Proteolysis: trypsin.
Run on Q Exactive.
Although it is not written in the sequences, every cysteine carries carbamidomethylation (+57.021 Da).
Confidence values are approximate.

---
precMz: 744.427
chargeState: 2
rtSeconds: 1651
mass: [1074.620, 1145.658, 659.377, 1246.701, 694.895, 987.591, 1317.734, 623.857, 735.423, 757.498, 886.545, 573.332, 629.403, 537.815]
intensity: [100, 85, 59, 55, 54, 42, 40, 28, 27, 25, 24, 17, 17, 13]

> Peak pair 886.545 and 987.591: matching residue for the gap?
The step is 101.046; threonine (T) has residue mass 101.048 and matches it.

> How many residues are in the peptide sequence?
It contains 14 residues.

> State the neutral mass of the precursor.
A neutral mass of 1486.839 Da follows from (m/z − 1.00728) × 2.

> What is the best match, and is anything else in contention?
VAATASTEKLELVR (99%)

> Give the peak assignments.
537.82 [y9(2+)] | 573.33 [y10(2+)] | 623.86 [y11(2+)] | 629.40 [y5] | 659.38 [y12(2+)] | 694.90 [y13(2+)] | 735.42 [p-H2O(2+)] | 757.50 [y6] | 886.55 [y7] | 987.59 [y8] | 1074.62 [y9] | 1145.66 [y10] | 1246.70 [y11] | 1317.73 [y12]

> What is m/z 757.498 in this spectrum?
Peak m/z 757.498 -> y6: the last 6 residues (KLELVR), charge 1+.